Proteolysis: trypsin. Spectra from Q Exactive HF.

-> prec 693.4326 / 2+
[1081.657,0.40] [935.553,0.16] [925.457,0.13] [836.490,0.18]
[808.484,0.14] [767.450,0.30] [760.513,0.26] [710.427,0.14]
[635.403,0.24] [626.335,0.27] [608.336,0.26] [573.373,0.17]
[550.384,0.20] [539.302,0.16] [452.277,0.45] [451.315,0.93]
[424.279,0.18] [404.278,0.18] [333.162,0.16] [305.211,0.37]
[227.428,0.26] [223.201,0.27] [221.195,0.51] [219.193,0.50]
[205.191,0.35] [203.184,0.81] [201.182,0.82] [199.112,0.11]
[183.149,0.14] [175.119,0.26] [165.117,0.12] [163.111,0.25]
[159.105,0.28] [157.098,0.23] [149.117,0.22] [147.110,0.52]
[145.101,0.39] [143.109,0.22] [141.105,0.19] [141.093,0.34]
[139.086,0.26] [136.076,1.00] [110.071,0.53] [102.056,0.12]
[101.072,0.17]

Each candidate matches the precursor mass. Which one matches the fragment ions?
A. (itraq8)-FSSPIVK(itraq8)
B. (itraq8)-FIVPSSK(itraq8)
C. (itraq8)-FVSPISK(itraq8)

Candidate A. Matched b and y ions: 9 for A, 3 for B and 3 for C.

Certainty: 0.90
Peak annotations:
  305.211 cleaved tag
  424.279 y5²⁺
  451.315 y1
  452.277 b1
  539.302 b2
  550.384 y2
  608.336 b3-H2O
  626.335 b3
  760.513 y4
  808.484 a5
  836.490 b5
  935.553 b6